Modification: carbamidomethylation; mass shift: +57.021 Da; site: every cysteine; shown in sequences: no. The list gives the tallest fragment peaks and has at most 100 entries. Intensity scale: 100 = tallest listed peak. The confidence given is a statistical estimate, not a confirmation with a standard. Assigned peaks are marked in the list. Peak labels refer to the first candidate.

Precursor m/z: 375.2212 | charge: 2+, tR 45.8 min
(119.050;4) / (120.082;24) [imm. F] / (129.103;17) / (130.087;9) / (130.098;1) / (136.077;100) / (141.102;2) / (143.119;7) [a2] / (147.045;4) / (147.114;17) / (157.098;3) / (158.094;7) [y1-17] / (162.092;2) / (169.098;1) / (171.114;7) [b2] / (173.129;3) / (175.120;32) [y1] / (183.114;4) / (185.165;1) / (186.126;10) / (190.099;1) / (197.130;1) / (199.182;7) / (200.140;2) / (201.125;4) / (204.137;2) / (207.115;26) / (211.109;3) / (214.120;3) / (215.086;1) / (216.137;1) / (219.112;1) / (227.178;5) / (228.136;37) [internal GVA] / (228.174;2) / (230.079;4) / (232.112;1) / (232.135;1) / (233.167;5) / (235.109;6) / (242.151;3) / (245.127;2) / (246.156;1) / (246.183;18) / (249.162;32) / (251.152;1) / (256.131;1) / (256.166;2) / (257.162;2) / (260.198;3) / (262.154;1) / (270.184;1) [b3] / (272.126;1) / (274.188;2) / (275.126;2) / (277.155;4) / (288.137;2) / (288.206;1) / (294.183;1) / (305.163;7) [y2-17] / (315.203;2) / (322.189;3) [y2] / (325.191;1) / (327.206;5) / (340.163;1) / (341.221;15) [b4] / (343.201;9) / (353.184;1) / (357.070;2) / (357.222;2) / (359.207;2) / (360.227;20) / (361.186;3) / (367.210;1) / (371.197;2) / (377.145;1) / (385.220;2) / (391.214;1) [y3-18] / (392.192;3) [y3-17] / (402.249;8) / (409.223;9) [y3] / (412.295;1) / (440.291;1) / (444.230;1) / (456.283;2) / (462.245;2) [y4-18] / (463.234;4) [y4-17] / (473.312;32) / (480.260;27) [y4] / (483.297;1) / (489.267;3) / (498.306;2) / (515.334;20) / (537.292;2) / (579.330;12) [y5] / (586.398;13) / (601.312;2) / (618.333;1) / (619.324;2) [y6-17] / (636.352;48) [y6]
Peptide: LGVASFR
Assignment confidence: 99%
Modifications: none
Elemental formula: C34H56N10O9
Precursor mass error: +6.2 ppm
Share of listed intensity explained: 34%

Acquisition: The peptides come from proteins digested with trypsin. Acquisition: HCD on Orbitrap Fusion Lumos.